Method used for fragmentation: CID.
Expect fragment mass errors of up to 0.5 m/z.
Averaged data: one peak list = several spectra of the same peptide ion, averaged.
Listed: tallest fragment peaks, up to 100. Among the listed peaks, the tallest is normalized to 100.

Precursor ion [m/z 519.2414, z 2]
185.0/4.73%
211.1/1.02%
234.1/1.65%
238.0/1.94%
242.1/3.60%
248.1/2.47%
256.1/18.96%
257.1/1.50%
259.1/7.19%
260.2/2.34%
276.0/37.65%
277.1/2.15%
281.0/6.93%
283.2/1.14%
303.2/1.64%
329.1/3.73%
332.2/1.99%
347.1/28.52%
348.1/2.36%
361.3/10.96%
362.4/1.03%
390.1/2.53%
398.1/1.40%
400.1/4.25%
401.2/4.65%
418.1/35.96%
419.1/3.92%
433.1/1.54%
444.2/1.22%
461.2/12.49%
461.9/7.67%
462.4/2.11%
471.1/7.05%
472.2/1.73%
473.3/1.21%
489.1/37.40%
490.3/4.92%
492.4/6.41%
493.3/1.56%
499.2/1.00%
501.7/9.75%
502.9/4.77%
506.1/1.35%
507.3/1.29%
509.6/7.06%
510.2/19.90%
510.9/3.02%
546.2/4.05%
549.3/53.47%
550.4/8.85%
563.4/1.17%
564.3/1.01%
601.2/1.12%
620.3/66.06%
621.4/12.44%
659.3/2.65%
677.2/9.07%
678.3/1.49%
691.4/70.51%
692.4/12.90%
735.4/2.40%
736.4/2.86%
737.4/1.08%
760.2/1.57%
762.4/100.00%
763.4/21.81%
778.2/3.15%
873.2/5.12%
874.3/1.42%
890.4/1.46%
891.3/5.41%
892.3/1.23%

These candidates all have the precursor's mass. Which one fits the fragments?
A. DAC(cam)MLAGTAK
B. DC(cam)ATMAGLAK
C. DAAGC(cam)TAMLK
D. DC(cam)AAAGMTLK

Choose D, DC(cam)AAAGMTLK. Matches (b and y ions) = 5 for A, 6 for B, 7 for C and 16 for D.

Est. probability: 99%
Peak assignments: {"242.1": "y(2)-H2O", "248.1": "a(2)", "260.2": "y(2)", "276.0": "b(2)", "329.1": "b(3)-H2O", "347.1": "b(3)", "361.3": "y(3)", "362.4": "y(3) isotope", "390.1": "a(4)", "400.1": "b(4)-H2O", "418.1": "b(4)", "419.1": "b(4) isotope", "461.2": "a(5)", "461.9": "y(9) 2+", "471.1": "b(5)-H2O", "472.2": "b(5)-H2O isotope", "489.1": "b(5)", "490.3": "b(5) isotope", "492.4": "y(4)", "493.3": "y(4) isotope", "510.2": "parent-H2O 2+", "546.2": "b(6)", "549.3": "y(5)", "550.4": "y(5) isotope", "620.3": "y(6)", "621.4": "y(6) isotope", "659.3": "b(7)-H2O", "677.2": "b(7)", "678.3": "b(7) isotope", "691.4": "y(7)", "692.4": "y(7) isotope", "762.4": "y(8)", "763.4": "y(8) isotope", "778.2": "b(8)", "891.3": "b(9)", "892.3": "b(9) isotope"}